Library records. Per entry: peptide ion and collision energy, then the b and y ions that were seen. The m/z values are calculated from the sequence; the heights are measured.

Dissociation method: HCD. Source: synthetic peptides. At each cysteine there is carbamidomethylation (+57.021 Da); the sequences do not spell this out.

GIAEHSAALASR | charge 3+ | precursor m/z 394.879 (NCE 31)
171.11 152 b2
175.12 161 y1
223.64 6 y4^2
242.15 8 b3
262.15 119 y2
298.15 16 b6^2
333.19 365 y3
406.72 544 y8^2
446.27 224 y4
471.24 42 y9^2
506.76 201 y10^2
508.25 14 b5
517.31 295 y5
588.35 432 y6
595.28 8 b6
666.32 26 b7
675.38 999 y7
737.36 58 b8
812.44 131 y8
941.48 5 y9

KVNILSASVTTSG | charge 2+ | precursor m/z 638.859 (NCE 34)
163.07 999 y2
228.17 61 b2
264.12 304 y3
342.21 118 b3
365.17 178 y4
407.25 196 b8^2
455.30 304 b4
507.30 140 b10^2
568.38 373 b5
655.41 146 b6
726.45 480 b7
813.48 789 b8
912.55 340 b9
1013.60 147 b10
1114.65 61 b11

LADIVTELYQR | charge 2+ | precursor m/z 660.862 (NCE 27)
175.12 60 y1
185.13 192 b2
300.16 712 b3
303.18 70 y2
405.21 6 y6^2
413.24 258 b4
454.75 16 y7^2
466.24 189 y3
511.29 6 y8^2
512.31 122 b5
568.80 3 y9^2
579.32 169 y4
613.36 22 b6
708.37 234 y5
742.40 33 b7
809.42 999 y6
855.48 19 b8
908.48 808 y7
1018.55 7 b9
1021.57 120 y8
1136.59 313 y9
1207.63 70 y10

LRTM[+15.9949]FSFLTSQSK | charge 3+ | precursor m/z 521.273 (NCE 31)
147.11 170 y1
186.12 9 b3^2
225.12 10 y4^2
234.14 136 y2
259.64 78 b4^2
270.19 28 b2
275.65 27 y5^2
332.19 35 y6^2
333.18 47 b5^2
362.20 68 y3
371.24 30 b3
376.69 262 b6^2
405.72 9 y7^2
449.24 314 y4
449.24 314 y8^2
450.23 124 b7^2
518.28 262 b4
550.28 999 y5
557.29 23 b9^2
646.81 10 y11^2
663.37 529 y6
665.34 171 b5
752.38 278 b6
810.44 349 y7
897.47 51 y8
899.44 447 b7
1012.53 37 b8

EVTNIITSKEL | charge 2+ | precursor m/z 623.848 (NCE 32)
132.10 207 y1
229.12 395 b2
330.17 96 b3
389.24 369 y3
444.21 205 b4
476.27 427 y4
557.29 256 b5
558.30 46 b10^2
577.32 857 y5
670.38 62 b6
690.40 999 y6
803.49 297 y7
917.53 167 y8
1018.58 444 y9

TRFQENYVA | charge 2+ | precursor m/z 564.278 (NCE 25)
189.12 145 y2
258.16 14 b2
331.67 4 b5^2
352.19 9 y3
388.69 108 b6^2
405.22 8 b3
470.22 478 b7^2
519.75 61 b8^2
533.28 41 b4
662.33 50 b5
776.37 298 b6
939.43 999 b7
1038.50 31 b8